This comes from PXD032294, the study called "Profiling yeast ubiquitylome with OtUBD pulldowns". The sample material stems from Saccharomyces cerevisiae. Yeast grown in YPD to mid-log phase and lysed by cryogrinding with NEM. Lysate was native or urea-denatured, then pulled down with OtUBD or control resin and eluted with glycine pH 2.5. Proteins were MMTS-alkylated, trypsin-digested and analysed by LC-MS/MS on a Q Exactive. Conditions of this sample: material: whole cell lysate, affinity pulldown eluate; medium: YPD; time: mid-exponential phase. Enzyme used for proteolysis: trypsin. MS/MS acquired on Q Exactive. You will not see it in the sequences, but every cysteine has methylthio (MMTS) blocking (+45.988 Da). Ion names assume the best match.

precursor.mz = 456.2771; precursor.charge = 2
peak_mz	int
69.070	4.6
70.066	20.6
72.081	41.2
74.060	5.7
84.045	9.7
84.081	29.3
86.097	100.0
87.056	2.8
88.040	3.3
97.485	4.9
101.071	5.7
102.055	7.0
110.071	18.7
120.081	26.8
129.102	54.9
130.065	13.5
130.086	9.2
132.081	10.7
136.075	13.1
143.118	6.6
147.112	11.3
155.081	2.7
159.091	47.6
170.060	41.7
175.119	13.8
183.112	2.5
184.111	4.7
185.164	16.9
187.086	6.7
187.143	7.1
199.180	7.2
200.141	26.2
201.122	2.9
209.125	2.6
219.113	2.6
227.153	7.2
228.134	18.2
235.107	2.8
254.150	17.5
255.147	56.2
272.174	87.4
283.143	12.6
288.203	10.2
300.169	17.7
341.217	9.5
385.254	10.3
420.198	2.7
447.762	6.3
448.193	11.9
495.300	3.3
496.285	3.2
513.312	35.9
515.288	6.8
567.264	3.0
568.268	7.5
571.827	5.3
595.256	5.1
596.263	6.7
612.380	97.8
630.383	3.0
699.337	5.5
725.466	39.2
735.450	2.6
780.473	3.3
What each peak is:
imm(L/I): 86.097
y5: 612.380
y2: 272.174
y2-NH3: 255.147
imm(W): 159.091
imm(V): 72.081
y6: 725.466
y4: 513.312
imm(P): 70.066
int VQ: 228.134
b2: 300.169
y1: 175.119
y3: 385.254
imm(Q-NH3): 84.045
int LVQ: 341.217
prec-NH3 2+: 447.762
imm(Q): 101.071
y4-H2O: 495.300
y4-NH3: 496.285
Rank 1: WLVQIPR
Estimated probability: 99%
Alternatives: none
Modified residues: none
Elemental formula: C44H70N12O9
Calculated monoisotopic mass: 910.5389 Da
Intensity explained: 58%
Bond coverage: 6 of 6
Protein match: AMP deaminase (AMD1, P15274)
Location: 514-520
Taxon: Saccharomyces cerevisiae
Observed mass: 910.540 Da
Residues whose order the peaks leave open: none